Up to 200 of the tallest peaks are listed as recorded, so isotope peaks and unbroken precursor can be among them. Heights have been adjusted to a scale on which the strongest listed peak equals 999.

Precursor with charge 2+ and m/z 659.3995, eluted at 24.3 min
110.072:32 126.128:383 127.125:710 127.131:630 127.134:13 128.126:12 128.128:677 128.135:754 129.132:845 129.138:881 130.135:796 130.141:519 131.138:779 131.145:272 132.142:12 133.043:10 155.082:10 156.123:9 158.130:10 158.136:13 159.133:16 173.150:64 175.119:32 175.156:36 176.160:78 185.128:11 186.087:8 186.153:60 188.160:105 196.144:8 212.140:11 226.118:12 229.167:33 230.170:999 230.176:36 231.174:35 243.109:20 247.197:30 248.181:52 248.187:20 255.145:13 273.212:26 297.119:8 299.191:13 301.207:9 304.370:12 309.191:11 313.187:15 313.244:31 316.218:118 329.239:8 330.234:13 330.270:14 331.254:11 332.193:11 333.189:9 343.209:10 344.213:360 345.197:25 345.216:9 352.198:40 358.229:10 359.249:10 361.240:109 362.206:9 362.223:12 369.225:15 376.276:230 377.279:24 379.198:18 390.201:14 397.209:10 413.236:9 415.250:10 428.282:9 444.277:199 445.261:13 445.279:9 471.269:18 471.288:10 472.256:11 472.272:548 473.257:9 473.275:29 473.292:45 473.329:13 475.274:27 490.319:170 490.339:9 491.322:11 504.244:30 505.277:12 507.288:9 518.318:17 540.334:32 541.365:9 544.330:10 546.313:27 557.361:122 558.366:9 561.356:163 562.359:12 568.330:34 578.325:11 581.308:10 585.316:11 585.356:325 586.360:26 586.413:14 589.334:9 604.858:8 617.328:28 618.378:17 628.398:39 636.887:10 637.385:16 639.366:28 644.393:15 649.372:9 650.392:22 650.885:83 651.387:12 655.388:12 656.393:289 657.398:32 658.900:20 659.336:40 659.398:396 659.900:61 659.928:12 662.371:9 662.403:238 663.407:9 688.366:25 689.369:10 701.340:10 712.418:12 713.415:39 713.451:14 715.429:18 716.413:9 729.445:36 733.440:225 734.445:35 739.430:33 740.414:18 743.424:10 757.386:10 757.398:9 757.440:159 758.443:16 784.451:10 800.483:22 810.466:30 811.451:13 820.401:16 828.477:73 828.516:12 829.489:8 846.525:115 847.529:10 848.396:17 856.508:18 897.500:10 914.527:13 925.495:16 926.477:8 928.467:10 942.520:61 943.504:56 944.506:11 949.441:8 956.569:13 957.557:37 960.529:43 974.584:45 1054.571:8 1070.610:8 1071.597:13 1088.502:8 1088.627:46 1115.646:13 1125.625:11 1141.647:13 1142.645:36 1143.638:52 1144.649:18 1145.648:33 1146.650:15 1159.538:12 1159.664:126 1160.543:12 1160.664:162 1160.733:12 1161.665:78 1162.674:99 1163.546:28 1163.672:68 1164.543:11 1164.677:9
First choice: [TMT6plex]-NQLATANK[TMT6plex]
Chance of being right: 99%
Modifications: a TMT 6/10/11-plex tag on the N-terminus and a TMT 6/10/11-plex tag on K8; Theoretical neutral mass: 1316.7818 Da; Precursor mass error: +2.0 ppm; Backbone bonds with an ion: 7 of 7; Observed mass: 1316.784 Da; Stretches of unproven order: none
Peaks accounted for: whole tag 230.170 | tag reporter 129.138 | tag reporter 129.132 | tag reporter 130.135 | tag reporter 131.138 | tag reporter 128.135 | tag reporter 127.125 | tag reporter 128.128 | tag reporter 127.131 | b2 472.272 | tag reporter 130.141 | precursor^2 659.398 | tag reporter 126.128 | b1 344.213 | b3 585.356 | b4 656.393 | tag reporter 131.145 | y4 662.403 | y1 376.276 | y5 733.440 | a2 444.277 | y2 490.319 | y3 561.356 | b5 757.440 | a3 557.361 | a1 316.218 | y6 846.525 | precursor-NH3^2 650.885 | b6 828.477 | b7 942.520 | precursor^2 13C 659.900 | y2-NH3 473.292 | y7 974.584 | a4 628.398 | y7-NH3 957.557 | a5 729.445 | whole tag 13C 231.174 | y5 13C 734.445 | b3-NH3 568.330 | b5-H2O 739.430 | b4 13C 657.398 | b6-H2O 810.466 | b2 13C 473.275 | b4-NH3 639.366 | b3 13C 586.360 | y1 13C 377.279 | a6 800.483 | precursor-H2O^2 650.392 | y5-H2O 715.429 | b5-NH3 740.414 | b5 13C 758.443 | b7-NH3 925.495 | int QLA 313.187 | y4-H2O 644.393 | b6-NH3 811.451 | a7 914.527 | y7-H2O 956.569 | tag reporter 127.134 | precursor-NH3^2 13C 651.387 | tag reporter 128.126 | y6-H2O 828.516 | tag reporter 13C 132.142 | y3 13C 562.359 | y2 13C 491.322 | int LA 185.128 | y6 13C 847.529 | y1-NH3 359.249 | y6-NH3^2 415.250 | y3-NH3 544.330 | b1 13C 345.216 | y5-NH3 716.413 | a2 13C 445.279 | a3 13C 558.366 | y4 13C 663.407 | int AN 186.087

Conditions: Sample species: Homo sapiens. Experimental condition: run type: fraction series; material: cells; fraction: 5. Digestion protease: trypsin. The measurements used Q Exactive HF as the mass spectrometer and HCD for fragmentation.